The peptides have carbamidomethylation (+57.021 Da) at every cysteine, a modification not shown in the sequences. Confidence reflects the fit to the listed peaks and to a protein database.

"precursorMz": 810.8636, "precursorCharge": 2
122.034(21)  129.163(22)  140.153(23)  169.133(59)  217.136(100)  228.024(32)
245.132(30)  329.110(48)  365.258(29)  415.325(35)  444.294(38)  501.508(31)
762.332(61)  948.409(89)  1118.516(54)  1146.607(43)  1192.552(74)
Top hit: LMEEGLWDDANAEK [90%]
Chemical formula: C69H105N17O26S
Calculated mass: 1619.7137 Da
Mass error: -0.7 ppm
Taxon: Trichoplusia ni
Order not fixed by the main ion series: L1-M2, G5-L6, D8-K14
Peak identities:
| m/z | ion |
|---|---|
| 217.136 | a2 |
| 245.132 | b2 |
| 762.332 | y7 |
| 948.409 | y8 |
| 1118.516 | y10 |

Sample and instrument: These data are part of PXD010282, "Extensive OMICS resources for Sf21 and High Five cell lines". Species listed for the study: Spodoptera frugiperda and Trichoplusia ni. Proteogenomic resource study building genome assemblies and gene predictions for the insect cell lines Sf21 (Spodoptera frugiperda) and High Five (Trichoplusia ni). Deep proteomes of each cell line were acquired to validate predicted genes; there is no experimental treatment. Sample conditions: strain: High Five; material: cells; extract: tryptic peptides, high pH reversed-phase prefractionated; method: MaxQuant Andromeda peak list, HCD FTMS. Cleaved with trypsin. Fragments with a clear isotope pattern were recalculated as singly charged ions.